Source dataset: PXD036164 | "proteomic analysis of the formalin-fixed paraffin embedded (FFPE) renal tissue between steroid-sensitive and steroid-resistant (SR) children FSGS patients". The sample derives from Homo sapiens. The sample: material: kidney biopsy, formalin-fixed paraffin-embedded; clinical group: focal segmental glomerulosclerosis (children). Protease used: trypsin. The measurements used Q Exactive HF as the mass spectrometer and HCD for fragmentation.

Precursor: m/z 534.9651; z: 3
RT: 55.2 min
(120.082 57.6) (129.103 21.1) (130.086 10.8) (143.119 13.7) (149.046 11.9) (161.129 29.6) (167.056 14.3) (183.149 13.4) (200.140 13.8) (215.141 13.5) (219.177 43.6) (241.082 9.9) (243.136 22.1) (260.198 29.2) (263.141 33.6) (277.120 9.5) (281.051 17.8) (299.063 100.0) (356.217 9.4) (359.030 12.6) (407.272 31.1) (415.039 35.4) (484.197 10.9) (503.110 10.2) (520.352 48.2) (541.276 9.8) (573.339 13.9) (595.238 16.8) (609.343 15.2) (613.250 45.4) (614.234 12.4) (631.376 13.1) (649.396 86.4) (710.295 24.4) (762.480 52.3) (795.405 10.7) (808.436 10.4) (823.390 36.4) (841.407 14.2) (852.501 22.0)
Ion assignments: no assignments
Proposed peptides: unassigned
Observed mass: 1601.873 Da